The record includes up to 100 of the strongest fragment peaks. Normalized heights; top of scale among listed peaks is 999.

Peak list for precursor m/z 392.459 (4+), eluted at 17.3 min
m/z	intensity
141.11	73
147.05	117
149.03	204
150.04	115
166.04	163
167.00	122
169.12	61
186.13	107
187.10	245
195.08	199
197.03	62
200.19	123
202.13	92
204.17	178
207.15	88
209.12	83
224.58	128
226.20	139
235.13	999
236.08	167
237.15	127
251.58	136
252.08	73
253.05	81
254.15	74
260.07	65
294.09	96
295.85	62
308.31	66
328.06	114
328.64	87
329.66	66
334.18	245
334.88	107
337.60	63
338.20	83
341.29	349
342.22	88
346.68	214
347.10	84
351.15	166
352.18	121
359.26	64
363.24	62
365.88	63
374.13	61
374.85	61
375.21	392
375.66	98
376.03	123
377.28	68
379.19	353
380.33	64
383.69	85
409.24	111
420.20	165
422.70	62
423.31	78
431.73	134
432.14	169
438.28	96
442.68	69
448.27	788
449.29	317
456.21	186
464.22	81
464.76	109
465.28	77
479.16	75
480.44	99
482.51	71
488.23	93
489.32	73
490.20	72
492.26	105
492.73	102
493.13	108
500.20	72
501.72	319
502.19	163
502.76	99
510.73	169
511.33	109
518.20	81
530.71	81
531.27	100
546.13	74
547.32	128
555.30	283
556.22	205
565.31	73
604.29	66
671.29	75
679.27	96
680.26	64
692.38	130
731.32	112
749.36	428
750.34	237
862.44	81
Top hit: PHVNVGTIGHVDHGK
Certainty: fairly confident
Calculated mass: 1565.8063 Da | Explained intensity: 44% | Observed mass: 1565.807 Da | Stretches of unproven order: P1-H2
Ions assigned:
147.05  y1
204.17  y2
341.29  y3
456.21  y4
555.30  y5
692.38  y6
749.36  y7
375.21  y7++
862.44  y8
431.73  y8++
482.51  y9++
510.73  y10++
235.13  b2
334.18  b3
448.27  b4
547.32  b5
604.29  b6
186.13  y2-H2O
187.10  y2-NH3
501.72  y10-H2O++
207.15  a2
438.28  b9++ or y4-H2O
449.29  b4 iso1
750.34  y7 iso1

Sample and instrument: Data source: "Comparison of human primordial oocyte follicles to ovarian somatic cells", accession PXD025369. Source species: Homo sapiens. Sample details: clinical group: ovarian surgery patients. The digest was prepared with trypsin. The instrument in this experiment was Orbitrap Eclipse; ions were fragmented by HCD. Fragment m/z values are accurate only to about 0.5.